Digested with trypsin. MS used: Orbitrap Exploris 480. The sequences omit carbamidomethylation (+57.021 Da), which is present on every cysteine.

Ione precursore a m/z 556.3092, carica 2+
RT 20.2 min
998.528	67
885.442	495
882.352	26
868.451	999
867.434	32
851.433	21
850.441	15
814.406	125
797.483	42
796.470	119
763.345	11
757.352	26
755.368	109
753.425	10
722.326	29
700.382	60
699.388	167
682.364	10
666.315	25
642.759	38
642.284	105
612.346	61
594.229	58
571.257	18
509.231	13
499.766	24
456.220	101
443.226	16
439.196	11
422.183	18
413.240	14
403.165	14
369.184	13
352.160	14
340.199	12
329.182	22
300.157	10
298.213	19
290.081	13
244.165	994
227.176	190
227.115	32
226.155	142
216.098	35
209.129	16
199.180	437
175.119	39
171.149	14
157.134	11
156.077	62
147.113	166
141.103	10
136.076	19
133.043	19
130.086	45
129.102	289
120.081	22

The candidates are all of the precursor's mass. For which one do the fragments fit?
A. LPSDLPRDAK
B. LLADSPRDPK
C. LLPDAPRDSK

Selected: B, LLADSPRDPK.

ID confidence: almost certain, 99%
Fragment annotation:
ion	m/z
y(1)-18	129.102
y(1)-17	130.086
y(1)	147.113
a(2)	199.180
y(2)-18	226.155
b(2)	227.176
y(2)	244.165
b(3)	298.213
int LAD	300.157
b(4)	413.240
y(8)(2+)	443.226
int DSPR	456.220
y(9)(2+)	499.766
y(5)	612.346
b(7)	753.425
y(7)	814.406
b(8)-18	850.441
b(8)-17	851.433
y(8)-18	867.434
b(8)	868.451
y(8)	885.442
y(9)	998.528
Looks chimeric with: GSKLCELCKGDCSR (3+), giving y(1) 175.119, y(3) 422.183, y(5) 594.229, y(6) 722.326, y(7) 882.352